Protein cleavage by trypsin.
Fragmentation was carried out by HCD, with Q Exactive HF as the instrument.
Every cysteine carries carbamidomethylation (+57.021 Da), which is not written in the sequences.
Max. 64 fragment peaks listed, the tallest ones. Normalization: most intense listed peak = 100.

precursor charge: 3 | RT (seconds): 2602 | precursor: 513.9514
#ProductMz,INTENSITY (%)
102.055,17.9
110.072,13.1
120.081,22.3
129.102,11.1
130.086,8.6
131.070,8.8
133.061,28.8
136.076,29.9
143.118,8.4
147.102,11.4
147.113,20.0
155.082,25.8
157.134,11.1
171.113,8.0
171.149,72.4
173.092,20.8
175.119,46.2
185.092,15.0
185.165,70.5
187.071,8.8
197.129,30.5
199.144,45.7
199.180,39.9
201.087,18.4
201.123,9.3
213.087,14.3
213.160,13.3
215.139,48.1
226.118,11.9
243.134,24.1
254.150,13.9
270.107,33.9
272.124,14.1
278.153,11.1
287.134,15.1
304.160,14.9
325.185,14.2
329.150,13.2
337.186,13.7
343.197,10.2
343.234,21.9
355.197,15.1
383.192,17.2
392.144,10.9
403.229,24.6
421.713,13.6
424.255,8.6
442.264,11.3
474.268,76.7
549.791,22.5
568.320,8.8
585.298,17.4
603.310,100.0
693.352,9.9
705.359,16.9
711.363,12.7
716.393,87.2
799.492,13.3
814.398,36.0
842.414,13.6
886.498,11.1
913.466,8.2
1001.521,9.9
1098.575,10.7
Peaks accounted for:
E immonium 102.055
VA-CO internal 143.118
AT-H2O internal 155.082
VA internal 171.113
a2 171.149
AT internal 173.092
y1 175.119
PD-CO internal 185.092
b2 199.144
EA internal 201.087
PD internal 213.087
IE-CO internal 215.139
IE internal 243.134
PDG internal 270.107
y2-NH3 287.134
y2 304.160
VATA internal 343.197
PDGI internal 383.192
y3 403.229
b5-H2O 424.255
b5 442.264
y4 474.268
y10 2+ 549.791
y5-H2O 585.298
y5 603.310
b8-H2O 693.352
b8 711.363
y6 716.393
y8 886.498
y9 1001.521
y10 1098.575
Proposed peptide: VVATAPDGIIEAVER
Conf.: near certain, 99%
Mods: none; Calculated monoisotopic mass: 1538.8304 Da; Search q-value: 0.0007; Measured neutral mass: 1538.832 Da